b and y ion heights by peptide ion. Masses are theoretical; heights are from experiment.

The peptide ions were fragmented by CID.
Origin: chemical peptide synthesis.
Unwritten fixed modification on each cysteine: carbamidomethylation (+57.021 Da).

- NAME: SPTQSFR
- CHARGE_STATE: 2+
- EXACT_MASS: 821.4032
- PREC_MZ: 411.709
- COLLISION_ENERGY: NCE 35
peak_mz	height	ion
368.1928	999	y_6++
319.6665	809	y_5++
638.3256	765	y_5
537.2780	513	y_4
185.0921	496	b_2
175.1190	329	y_1
322.1874	203	y_2
286.1397	100	b_3
501.2303	83	b_5
648.2988	71	b_6
269.1426	71	y_4++
735.3784	47	y_6
414.1983	6	b_4
//

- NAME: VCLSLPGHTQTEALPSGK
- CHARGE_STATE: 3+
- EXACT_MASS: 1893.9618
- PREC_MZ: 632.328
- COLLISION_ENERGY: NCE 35
peak_mz	height	ion
818.4387	999	y_16++
761.8966	530	y_15++
661.8386	429	y_13++
662.3217	429	b_12++
260.1064	139	b_2
718.3806	108	y_14++
373.1904	65	b_3
573.3065	53	b_5
898.4540	44	y_17++
388.2191	35	y_4
754.3823	23	b_14++
460.2224	21	b_4
802.4305	16	y_8
584.8015	15	y_11++
483.2473	14	b_9++
572.3402	10	y_6
547.2766	9	b_10++
501.3031	9	y_5
1031.5367	8	y_10
516.2720	8	y_10++
351.1951	7	y_7++
701.3828	6	y_7
613.3122	6	y_12++
597.8004	6	b_11++
930.4891	4	y_9
864.4396	3	b_8
874.9354	3	b_17++
697.8403	3	b_13++
401.7189	3	y_8++
965.4873	3	b_9
432.7234	2	b_8++
727.3807	2	b_7
1323.6361	2	b_12
204.1343	2	y_2
1168.5957	1	y_11
1093.5459	1	b_10
1322.6699	1	y_13
291.1663	1	y_3
251.1552	1	y_5++
670.3593	1	b_6
846.4247	1	b_16++
1507.7573	1	b_14
1225.6172	1	y_12
1435.7540	1	y_14
//

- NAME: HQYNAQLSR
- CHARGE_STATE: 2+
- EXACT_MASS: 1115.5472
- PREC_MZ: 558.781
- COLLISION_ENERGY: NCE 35
peak_mz	height	ion
851.4370	999	y_7
979.4955	407	y_8
688.3737	225	y_6
266.1248	209	b_2
490.2514	85	y_8++
503.2936	73	y_4
574.3307	73	y_5
375.2350	69	y_3
262.1510	50	y_2
429.1881	40	b_3
855.4108	36	b_7
742.3267	29	b_6
543.2310	28	b_4
614.2681	23	b_5
942.4428	20	b_8
175.1190	17	y_1
344.6905	6	y_6++
428.2090	5	b_7++
371.6670	3	b_6++
272.1191	2	b_4++
307.6377	2	b_5++
287.6690	1	y_5++
252.1505	1	y_4++
//

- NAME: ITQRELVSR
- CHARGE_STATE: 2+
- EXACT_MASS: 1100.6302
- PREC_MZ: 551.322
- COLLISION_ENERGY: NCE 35
peak_mz	height	ion
840.4938	999	b_7
474.3035	946	y_4
927.5258	754	b_8
603.3461	676	y_5
628.3413	568	b_5
175.1190	401	y_1
741.4254	322	b_6
262.1510	319	y_2
499.2987	314	b_4
361.2194	299	y_3
444.2565	280	y_7++
494.7803	199	y_8++
380.2272	150	y_6++
371.2163	108	b_6++
215.1390	66	b_2
759.4471	46	y_6
343.1976	33	b_3
464.2665	17	b_8++
887.5057	16	y_7
420.7505	16	b_7++
250.1530	15	b_4++
314.6743	8	b_5++
302.1767	3	y_5++
//

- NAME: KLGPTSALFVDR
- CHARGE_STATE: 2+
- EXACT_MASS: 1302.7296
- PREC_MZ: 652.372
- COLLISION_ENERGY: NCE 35
peak_mz	height	ion
1062.5579	999	y_10
1175.6418	414	y_11
1005.5364	282	y_9
1129.6252	256	b_11
503.2718	202	y_9++
807.4359	168	y_7
536.2827	150	y_4
720.4039	147	y_6
588.3246	117	y_11++
908.4836	69	y_8
531.7825	68	y_10++
242.1863	56	b_2
915.5298	52	b_9
768.4614	50	b_8
389.2143	49	y_3
1014.5983	48	b_10
299.2078	35	b_3
290.1459	30	y_2
584.3402	24	b_6
497.3082	14	b_5
396.2605	12	b_4
565.3162	7	b_11++
404.2216	7	y_7++
454.7455	4	y_8++
649.3668	3	y_5
328.1923	2	b_7++
655.3774	1	b_7
458.2686	1	b_9++
//

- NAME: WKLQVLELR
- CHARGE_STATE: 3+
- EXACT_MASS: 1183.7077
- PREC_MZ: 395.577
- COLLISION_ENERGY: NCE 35
peak_mz	height	ion
417.2456	999	y_3
530.3297	644	y_4
288.2030	354	y_2
499.8215	302	y_8++
384.7420	253	b_6++
328.2000	243	b_5++
505.8053	231	b_8++
265.6685	229	y_4++
655.3926	192	b_5
629.3981	123	y_5
556.3242	107	b_4
315.1815	96	b_2
315.2027	96	y_5++
158.0944	78	b_2++
449.2633	75	b_7++
435.7740	62	y_7++
278.6657	40	b_4++
175.1190	28	y_1
428.2656	26	b_3
768.4767	13	b_6
209.1264	12	y_3++
379.2320	8	y_6++
870.5407	4	y_7
757.4567	3	y_6
214.6364	3	b_3++
897.5193	3	b_7
144.6051	1	y_2++
//

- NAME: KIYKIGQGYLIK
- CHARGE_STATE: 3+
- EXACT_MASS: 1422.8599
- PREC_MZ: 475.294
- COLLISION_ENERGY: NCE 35
peak_mz	height	ion
591.8477	999	y_10++
648.3897	764	y_11++
593.3657	205	y_5
639.3845	169	b_11++
582.8424	138	b_10++
510.3160	111	y_9++
778.4457	106	y_7
891.5298	88	y_8
147.1128	67	y_1
405.2496	56	b_3
533.3446	54	b_4
260.1969	41	y_2
526.3004	40	b_9++
242.1863	31	b_2
446.2686	31	y_8++
646.4286	30	b_5
444.7687	24	b_8++
721.4243	24	y_6
373.2809	23	y_3
536.3442	22	y_4
703.4501	22	b_6
1019.6248	20	y_9
361.2158	17	y_6++
352.2287	17	b_6++
416.2580	15	b_7++
187.1441	8	y_3++
831.5087	6	b_7
267.1759	4	b_4++
268.6758	4	y_4++
888.5302	4	b_8
1164.6776	3	b_10
297.1865	3	y_5++
1051.5935	3	b_9
203.1284	2	b_3++
323.7180	2	b_5++
//

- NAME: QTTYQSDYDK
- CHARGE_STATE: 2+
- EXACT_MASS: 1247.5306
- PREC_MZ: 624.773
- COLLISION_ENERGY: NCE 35
peak_mz	height	ion
755.3206	999	y_6
425.2031	416	y_3
918.3840	346	y_7
1019.4316	338	y_8
540.2300	265	y_4
510.2195	223	y_8++
262.1397	162	y_2
459.6956	134	y_7++
230.1135	79	b_2
494.2245	73	b_4
824.3421	58	b_7
314.1347	50	y_5++
1102.4324	50	b_9
1120.4794	35	y_9
331.1612	18	b_3
627.2620	13	y_5
987.4054	11	b_8
709.3151	10	b_6
560.7433	9	y_9++
378.1639	4	y_6++
//

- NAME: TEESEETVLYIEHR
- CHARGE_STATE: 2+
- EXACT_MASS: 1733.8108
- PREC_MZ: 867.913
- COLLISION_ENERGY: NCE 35
peak_mz	height	ion
830.4519	999	y_6
717.3679	949	y_5
1030.5680	404	y_8
554.3045	398	y_4
752.8676	357	y_12++
1159.6106	341	y_9
929.5203	337	y_7
441.2205	305	y_3
312.1779	201	y_2
688.3463	194	y_11++
1375.6852	112	y_11
1018.4575	110	b_9
1181.5209	85	b_10
705.2574	81	b_6
1288.6532	76	y_10
905.3735	74	b_8
806.3051	73	b_7
817.3889	72	y_13++
1560.7064	67	b_13
360.1401	57	b_3
1504.7278	51	y_12
1294.6049	37	b_11
447.1722	36	b_4
576.2148	32	b_5
1423.6475	24	b_12
644.8303	23	y_10++
580.3090	21	y_9++
465.2638	6	y_7++
1633.7704	1	y_13
//

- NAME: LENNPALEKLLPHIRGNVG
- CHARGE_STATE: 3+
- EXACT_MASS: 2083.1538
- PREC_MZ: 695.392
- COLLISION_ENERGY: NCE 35
peak_mz	height	ion
666.8797	999	b_12++
666.8909	999	y_12++
807.4779	638	y_15++
849.4689	596	y_8
921.5209	474	y_17++
639.3097	361	b_6
602.3697	320	y_11++
425.2381	211	y_8++
864.4994	200	y_16++
618.3533	155	b_11++
615.3573	119	y_6
898.5125	118	b_16++
481.7802	113	y_9++
986.0422	93	y_18++
1235.6995	80	b_11
243.1339	80	b_2
881.4363	70	b_8
471.2198	69	b_4
505.2693	68	b_9++
758.9515	67	y_14++
502.2732	67	y_5
1122.6154	66	b_10
962.5530	63	y_9
752.3937	61	b_7
752.4162	61	y_7
376.7117	59	y_7++
723.4330	56	y_13++
538.3222	56	y_10++
568.2725	56	b_5
1075.6371	51	y_10
357.1768	48	b_3
735.4092	47	b_13++
1009.5313	27	b_9
308.1823	22	y_6++
346.1721	12	y_4
289.1506	9	y_3
1613.9486	7	y_15
1203.7321	6	y_11
//

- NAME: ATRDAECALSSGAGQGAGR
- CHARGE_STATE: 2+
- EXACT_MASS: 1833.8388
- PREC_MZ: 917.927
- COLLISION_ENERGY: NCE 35
peak_mz	height	ion
1391.6332	999	y_15
1191.5535	906	y_13
847.4017	764	y_10
644.2998	694	b_6
444.2201	615	b_4
882.4081	496	y_18++
760.3696	450	y_9
960.4857	419	y_11
988.4517	351	b_9
1320.5961	289	y_14
673.3376	282	y_8
1031.5228	279	y_12
1290.5743	249	b_13
830.8708	213	b_18++
875.3676	213	b_8
674.3015	212	b_14++
1162.5157	193	b_11
831.8843	191	y_17++
1506.6602	191	y_16
1075.4836	188	b_10
616.3162	182	y_7
804.3305	169	b_7
1219.5372	165	b_12
1660.7344	151	b_18
545.2791	129	y_6
329.1932	109	b_3
516.2651	94	y_12++
515.2573	84	b_5
303.1775	74	y_3
738.3308	67	b_15++
538.2455	55	b_10++
360.1990	53	y_4
596.2804	43	y_13++
488.2576	41	y_5
1347.5957	37	b_14
1532.6758	35	b_16
610.2722	24	b_12++
480.7465	23	y_11++
1662.7612	17	y_17
1603.7129	15	b_17
696.3203	10	y_15++
494.7295	8	b_9++
//

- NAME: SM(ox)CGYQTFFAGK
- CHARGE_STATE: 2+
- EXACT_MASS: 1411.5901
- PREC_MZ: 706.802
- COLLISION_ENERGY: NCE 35
peak_mz	height	ion
1178.5299	999	y_10
1018.4993	506	y_9
422.2398	468	y_4
670.3559	444	y_6
798.4145	430	y_7
589.7686	283	y_10++
569.3082	272	y_5
275.1714	198	y_3
961.4778	183	y_8
615.1901	176	b_5
1209.4703	175	b_10
991.3648	174	b_8
1138.4332	157	b_9
235.0747	134	b_2
743.2487	107	b_6
395.1053	100	b_3
663.2863	94	y_11++
844.2964	81	b_7
452.1268	53	b_4
204.1343	45	y_2
1266.4918	42	b_11
481.2425	2	y_8++
//

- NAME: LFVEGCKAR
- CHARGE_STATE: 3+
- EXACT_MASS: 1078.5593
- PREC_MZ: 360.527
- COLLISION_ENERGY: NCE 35
peak_mz	height	ion
410.2107	999	y_7++
483.7449	503	y_8++
261.1598	187	b_2
296.1552	37	y_5++
591.3032	13	y_5
489.2708	7	b_4
246.1561	5	y_2
175.1190	5	y_1
374.2510	5	y_3
720.3458	2	y_6
417.7126	1	b_7++
187.6292	1	y_3++
267.6445	1	y_4++
534.2817	1	y_4
360.6765	1	y_6++
546.2922	1	b_5
706.3229	1	b_6
//

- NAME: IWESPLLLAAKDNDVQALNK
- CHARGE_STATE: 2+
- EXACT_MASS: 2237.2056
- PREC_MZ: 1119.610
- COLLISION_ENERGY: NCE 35
peak_mz	height	ion
1286.6699	999	y_12
1215.6328	729	y_11
905.5071	661	y_17++
1399.7540	602	y_13
1016.5007	582	y_9
1144.5957	416	y_10
672.4039	361	y_6
1566.8163	360	b_14
970.0284	326	y_18++
901.4738	308	y_8
861.9911	295	y_16++
952.5502	274	b_8
839.4662	249	b_7
1337.7463	247	b_12
1023.5873	238	b_9
1512.8380	236	y_14
1722.9749	231	y_16
1094.6245	229	b_10
1665.8846	183	b_15
1978.0645	139	b_18
1793.9432	127	b_16
445.2769	122	y_4
726.3821	121	b_6
726.3983	121	b_13++
932.9938	109	b_17++
573.3355	105	y_5
1046.5573	94	b_19++
1063.0680	92	y_19++
1864.9803	86	b_17
1451.7893	73	b_13
897.4753	63	b_16++
756.9227	46	y_14++
374.2398	45	y_3
1222.7194	44	b_11
787.4308	43	y_7
1810.0068	42	y_17
700.3806	40	y_13++
989.5358	36	b_18++
613.2980	36	b_5
516.2453	33	b_4
783.9117	33	b_14++
429.2133	25	b_3
1625.9221	25	y_15
608.3200	25	y_11++
1939.0494	23	y_18
813.4647	14	y_15++
833.4460	6	b_15++
669.3768	6	b_12++
//